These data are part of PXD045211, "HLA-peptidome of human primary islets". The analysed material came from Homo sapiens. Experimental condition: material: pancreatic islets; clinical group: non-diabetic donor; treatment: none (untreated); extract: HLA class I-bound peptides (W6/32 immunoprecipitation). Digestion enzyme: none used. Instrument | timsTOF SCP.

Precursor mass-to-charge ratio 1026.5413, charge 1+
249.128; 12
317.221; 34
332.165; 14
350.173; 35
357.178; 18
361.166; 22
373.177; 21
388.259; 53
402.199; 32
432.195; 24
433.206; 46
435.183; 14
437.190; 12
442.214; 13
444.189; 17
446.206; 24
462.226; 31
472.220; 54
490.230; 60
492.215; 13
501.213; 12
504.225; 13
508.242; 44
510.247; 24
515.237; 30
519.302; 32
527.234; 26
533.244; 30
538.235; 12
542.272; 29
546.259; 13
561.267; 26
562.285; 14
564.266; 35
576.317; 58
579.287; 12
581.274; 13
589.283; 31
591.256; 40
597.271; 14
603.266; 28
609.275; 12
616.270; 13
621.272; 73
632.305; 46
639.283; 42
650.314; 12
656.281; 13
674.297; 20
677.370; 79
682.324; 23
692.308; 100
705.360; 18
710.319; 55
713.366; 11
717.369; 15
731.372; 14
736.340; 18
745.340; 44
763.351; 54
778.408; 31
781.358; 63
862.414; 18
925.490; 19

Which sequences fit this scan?
TFTTGMAAVK (99%)

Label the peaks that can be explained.
m/z 317.221: y3
m/z 388.259: y4
m/z 519.302: y5
m/z 576.317: y6
m/z 677.370: y7
m/z 778.408: y8
m/z 925.490: y9
m/z 249.128: b2
m/z 350.173: b3
m/z 508.242: b5
m/z 639.283: b6
m/z 710.319: b7
m/z 781.358: b8
m/z 490.230: b5-H2O
m/z 621.272: b6-H2O
m/z 692.308: b7-H2O
m/z 763.351: b8-H2O
m/z 862.414: b9-H2O
m/z 682.324: a7